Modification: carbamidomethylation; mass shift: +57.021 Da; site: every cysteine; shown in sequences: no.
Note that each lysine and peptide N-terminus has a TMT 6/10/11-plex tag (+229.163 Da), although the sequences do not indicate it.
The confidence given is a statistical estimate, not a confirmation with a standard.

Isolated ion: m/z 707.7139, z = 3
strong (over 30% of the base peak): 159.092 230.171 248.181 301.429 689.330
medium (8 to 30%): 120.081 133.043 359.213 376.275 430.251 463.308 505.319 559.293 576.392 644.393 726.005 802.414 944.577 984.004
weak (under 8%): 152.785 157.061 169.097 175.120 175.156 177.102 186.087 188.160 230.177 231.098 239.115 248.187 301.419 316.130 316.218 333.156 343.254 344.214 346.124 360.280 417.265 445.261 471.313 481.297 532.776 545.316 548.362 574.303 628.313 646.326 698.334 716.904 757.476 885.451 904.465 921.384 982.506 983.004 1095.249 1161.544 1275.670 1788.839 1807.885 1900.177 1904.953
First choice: NTEDLTEEWLREK (high)
Mods: only the fixed ones; Formula: C87[13C]8H151N21[15N]2O31; Monoisotopic mass: 2120.1155 Da; Error: +2.0 ppm; Bond coverage: 9 of 12; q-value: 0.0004; Organism: Mus musculus; Precursor neutral mass: 2120.120 Da
Ions assigned: 159.092: Imm-W; 230.171: whole tag; 316.218: a1+; 344.214: b1+; 346.124: int TED; 376.275: y1+; 417.265: a2+; 445.261: b2+; 505.319: y2+; 545.316: y6++; 574.303: b3+; 644.393: y3-NH3+; 689.330: b4+; 716.904: y9++; 757.476: y4-NH3+; 802.414: b5+; 885.451: b6-H2O+; 1161.544: b8+

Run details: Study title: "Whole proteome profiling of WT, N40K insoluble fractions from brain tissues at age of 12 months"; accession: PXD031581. Organism: Mus musculus. Insoluble proteome of hippocampus from 12-month-old wild-type and N40K transgenic mice (splicing-related Alzheimer's disease model) was profiled to find protein changes in insoluble fractions. Samples were TMT-multiplexed and fractionated by basic pH reverse-phase chromatography before LC-MS/MS. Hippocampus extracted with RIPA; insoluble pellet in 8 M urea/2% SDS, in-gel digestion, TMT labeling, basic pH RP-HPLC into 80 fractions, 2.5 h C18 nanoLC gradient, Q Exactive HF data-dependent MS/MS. Recorded for this sample: run type: fraction series; material: hippocampus; time: 12 months of age; extract: RIPA-insoluble fraction (8 M urea, 2% SDS); tmt mix: wild type and N40K transgenic; fraction: 34. Digested with trypsin. Peptides were fragmented with HCD and the spectra were recorded on Q Exactive HF.